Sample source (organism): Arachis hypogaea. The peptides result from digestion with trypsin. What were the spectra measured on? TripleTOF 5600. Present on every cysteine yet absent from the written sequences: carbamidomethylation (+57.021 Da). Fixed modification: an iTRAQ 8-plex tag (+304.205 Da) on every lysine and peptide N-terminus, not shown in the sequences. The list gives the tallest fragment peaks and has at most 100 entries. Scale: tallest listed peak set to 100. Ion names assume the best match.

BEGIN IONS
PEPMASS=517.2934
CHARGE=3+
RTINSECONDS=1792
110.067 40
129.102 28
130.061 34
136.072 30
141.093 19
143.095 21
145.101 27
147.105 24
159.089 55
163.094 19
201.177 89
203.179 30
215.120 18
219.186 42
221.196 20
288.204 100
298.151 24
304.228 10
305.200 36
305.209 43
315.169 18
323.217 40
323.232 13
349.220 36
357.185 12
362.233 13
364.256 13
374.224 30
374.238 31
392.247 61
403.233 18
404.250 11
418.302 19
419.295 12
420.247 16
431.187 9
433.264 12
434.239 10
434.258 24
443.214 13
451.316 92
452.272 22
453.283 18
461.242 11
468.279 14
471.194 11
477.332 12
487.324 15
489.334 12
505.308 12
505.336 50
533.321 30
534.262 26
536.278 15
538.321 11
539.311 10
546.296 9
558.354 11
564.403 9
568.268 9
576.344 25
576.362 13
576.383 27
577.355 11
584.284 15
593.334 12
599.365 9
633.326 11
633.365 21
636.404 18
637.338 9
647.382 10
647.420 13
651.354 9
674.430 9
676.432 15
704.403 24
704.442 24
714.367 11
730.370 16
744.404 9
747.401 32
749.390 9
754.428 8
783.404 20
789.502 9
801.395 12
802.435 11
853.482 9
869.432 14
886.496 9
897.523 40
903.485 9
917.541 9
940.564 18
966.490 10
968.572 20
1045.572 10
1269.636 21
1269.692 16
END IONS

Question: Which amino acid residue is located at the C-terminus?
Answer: R, that is, arginine.

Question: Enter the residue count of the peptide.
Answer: A total of 12 residues.

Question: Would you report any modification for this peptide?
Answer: None to report.

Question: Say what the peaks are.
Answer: 288.204 y2 | 364.256 a1 | 392.247 b1 | 403.233 y3 | 477.332 a2 | 487.324 b2-H2O | 505.336 b2 | 534.262 y4 | 558.354 b3-H2O | 576.362 b3 | 676.432 a5 | 704.442 b5 | 730.370 y6-NH3 | 903.485 y8 | 917.541 b7 | 1045.572 y10

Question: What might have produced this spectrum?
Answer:
1) SIAAGVNVMDLR	0.99

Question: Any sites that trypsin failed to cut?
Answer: No site was missed.